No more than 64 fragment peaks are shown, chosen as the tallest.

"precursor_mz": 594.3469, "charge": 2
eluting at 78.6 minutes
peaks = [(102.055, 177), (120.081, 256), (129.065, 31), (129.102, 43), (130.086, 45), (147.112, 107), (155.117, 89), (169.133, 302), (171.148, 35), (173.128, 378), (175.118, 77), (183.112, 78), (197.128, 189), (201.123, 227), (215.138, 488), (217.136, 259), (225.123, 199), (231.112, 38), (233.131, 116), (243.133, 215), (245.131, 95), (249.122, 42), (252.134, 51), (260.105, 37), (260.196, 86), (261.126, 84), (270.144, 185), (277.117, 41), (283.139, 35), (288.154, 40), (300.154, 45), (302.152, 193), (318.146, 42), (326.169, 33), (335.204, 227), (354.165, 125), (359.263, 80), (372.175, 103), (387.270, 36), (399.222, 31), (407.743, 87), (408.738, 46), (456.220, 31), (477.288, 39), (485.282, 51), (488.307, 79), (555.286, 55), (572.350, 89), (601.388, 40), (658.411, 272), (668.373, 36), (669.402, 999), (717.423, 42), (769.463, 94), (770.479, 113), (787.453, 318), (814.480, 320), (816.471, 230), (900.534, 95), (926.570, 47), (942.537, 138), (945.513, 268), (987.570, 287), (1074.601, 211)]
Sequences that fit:
  LSSLEGIEVLK | confident, 99%
PTMs: none | Calculated mass: 1186.6809 Da | Backbone bonds with an ion: 10 of 10 | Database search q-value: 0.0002 | Protein match: Ig-like domain-containing protein (MARPO_0023s0068, A0A2R6XCJ3) | Species: Marchantia polymorpha | Observed mass: 1186.679 Da
Annotated peaks:
  102.055 E immonium
  129.102 y1-H2O
  130.086 y1-NH3
  147.112 y1
  173.128 a2
  183.112 b2-H2O
  201.123 b2
  260.196 y2
  270.144 b3-H2O
  288.154 b3
  300.154 LEG internal
  359.263 y3
  399.222 GIEV internal
  485.282 y9-H2O 2+
  488.307 y4
  601.388 y5
  658.411 y6
  787.453 y7
  900.534 y8
  987.570 y9
  1074.601 y10
Likely co-fragmented peptide: EIEFPGQVLR [z=2] - y1 175.118, b2 243.133, b3 372.175, y3 387.270, y5 572.350, y6 669.402, y7 816.471, y8 945.513

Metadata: Source organism: Marchantia polymorpha. Conditions of this sample: run type: fraction series; material: thallus with rhizoids; pooled conditions: Tak-1, Tak-2, Mpfer-1, Mpmri-1; extract: strong cation exchange fractionation; fraction: SCX fraction 6. enzyme=trypsin. Setup: Q Exactive Plus, HCD.